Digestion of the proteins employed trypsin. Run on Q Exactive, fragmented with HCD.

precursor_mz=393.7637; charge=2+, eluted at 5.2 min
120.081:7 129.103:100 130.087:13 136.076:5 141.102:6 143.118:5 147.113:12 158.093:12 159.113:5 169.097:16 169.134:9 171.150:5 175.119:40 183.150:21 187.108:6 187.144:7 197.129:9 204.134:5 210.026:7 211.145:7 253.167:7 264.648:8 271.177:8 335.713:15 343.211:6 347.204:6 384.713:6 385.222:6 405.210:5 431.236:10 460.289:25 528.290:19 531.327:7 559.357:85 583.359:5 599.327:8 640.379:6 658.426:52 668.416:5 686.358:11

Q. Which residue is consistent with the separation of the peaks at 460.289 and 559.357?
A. Gap 99.068: valine (V), residue mass 99.068.

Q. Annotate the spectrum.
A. 175.119 is y1+, 460.289 is y4+, 559.357 is y5+, 658.426 is y6+, 158.093 is y1-NH3+, 271.177 is y2-NH3+, 211.145 is b2-NH3+

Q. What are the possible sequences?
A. KVVATIR, confident, 98%

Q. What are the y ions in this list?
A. y1, y4, y5 and y6.

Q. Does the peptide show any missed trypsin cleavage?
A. Cleavage was missed after K1, for a total of 1.